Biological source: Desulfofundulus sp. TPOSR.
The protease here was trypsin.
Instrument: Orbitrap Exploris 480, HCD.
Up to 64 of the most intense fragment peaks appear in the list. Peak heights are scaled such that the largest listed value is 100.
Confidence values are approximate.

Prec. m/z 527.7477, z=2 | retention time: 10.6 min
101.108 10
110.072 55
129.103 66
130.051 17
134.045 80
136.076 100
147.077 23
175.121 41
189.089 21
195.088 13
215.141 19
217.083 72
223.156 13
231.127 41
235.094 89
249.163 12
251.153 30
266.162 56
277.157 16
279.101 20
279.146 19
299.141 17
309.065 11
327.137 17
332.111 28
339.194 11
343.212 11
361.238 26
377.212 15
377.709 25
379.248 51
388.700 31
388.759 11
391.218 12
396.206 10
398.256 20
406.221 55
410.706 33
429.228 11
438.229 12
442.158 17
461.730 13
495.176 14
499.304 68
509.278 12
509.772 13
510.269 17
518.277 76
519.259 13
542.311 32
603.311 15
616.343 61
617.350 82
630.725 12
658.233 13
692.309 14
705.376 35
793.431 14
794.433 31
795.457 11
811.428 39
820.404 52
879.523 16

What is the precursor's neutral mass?
1053.481 Da = 2 × (m/z − 1.00728).

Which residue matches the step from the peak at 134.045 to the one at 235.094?
The residue matching the gap of 101.049 is threonine (T), residue mass 101.048.

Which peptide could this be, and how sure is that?
KHIYYDTD
P(correct): 99%

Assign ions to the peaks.
101.108 = a1, 110.072 = imm(H), 134.045 = y1, 136.076 = imm(Y), 217.083 = y2-H2O, 235.094 = y2, 266.162 = b2, 332.111 = y3-H2O, 361.238 = b3-H2O, 379.248 = b3, 410.706 = b6^2+, 495.176 = y4-H2O, 542.311 = b4, 658.233 = y5-H2O, 705.376 = b5, 820.404 = b6

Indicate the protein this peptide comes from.
Acetoin utilization deacetylase AcuC (SAMN02745219_00449, A0A1M6BMN4, Desulfofundulus thermosubterraneus), residues 350 to 357.

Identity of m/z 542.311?
You are looking at b4 at m/z 542.311, which corresponds to the first 4 residues (KHIY), charge 1+.

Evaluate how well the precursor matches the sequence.
The m/z should be 527.7456 in theory, so the error is +3.9 ppm.

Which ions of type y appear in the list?
y1 and y2.